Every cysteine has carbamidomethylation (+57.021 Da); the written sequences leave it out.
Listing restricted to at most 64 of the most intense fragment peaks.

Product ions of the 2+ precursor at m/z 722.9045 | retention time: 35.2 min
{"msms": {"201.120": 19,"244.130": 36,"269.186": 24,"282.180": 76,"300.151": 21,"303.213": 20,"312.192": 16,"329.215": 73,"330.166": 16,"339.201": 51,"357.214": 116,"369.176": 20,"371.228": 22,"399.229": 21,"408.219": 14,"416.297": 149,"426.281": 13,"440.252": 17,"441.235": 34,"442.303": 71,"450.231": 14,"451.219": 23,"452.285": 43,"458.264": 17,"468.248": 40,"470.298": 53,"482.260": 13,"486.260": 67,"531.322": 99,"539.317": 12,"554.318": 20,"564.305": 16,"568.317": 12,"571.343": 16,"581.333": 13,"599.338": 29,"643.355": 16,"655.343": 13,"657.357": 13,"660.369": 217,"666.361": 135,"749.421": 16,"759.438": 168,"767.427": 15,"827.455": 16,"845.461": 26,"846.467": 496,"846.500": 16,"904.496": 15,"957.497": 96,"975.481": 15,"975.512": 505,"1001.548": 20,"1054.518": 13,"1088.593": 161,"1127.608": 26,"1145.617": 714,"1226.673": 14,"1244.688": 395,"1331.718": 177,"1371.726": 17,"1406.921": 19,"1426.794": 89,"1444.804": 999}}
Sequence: LSVGLESVEDLKR [99%]
Modified residues: none
Precursor error: +0.8 ppm
Backbone bonds with an ion: 11 of 12
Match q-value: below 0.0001
Protein match: O-succinylhomoserine sulfhydrylase (metZ, A0A0H3C9I9)
Species: Caulobacter vibrioides
Neutral mass: 1443.794 Da
Order not fixed by the main ion series: K12-R13
Annotation: 201.120 is b2+; 244.130 is internal SVG; 282.180 is b3-H2O+; 303.213 is y2+; 330.166 is internal LES; 339.201 is b4-H2O+; 357.214 is b4+; 416.297 is y3+; 442.303 is a5+; 452.285 is b5-H2O+; 470.298 is b5+; 486.260 is internal EDLK; 531.322 is y4+; 564.305 is y10-H2O++; 571.343 is a6+; 581.333 is b6-H2O+; 599.338 is b6+; 657.357 is y12-H2O++; 660.369 is y5+; 666.361 is y12++; 759.438 is y6+; 767.427 is b8-H2O+; 846.467 is y7+; 957.497 is y8-H2O+; 975.512 is y8+; 1088.593 is y9+; 1127.608 is y10-H2O+; 1145.617 is y10+; 1226.673 is y11-H2O+; 1244.688 is y11+; 1331.718 is y12+; 1444.804 is p+

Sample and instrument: The biological material was derived from Caulobacter vibrioides NA1000. Experimental condition: strain: NA1000; material: whole cells. Peptides were produced with trypsin as the protease. Tandem mass spectra were obtained on timsTOF Pro.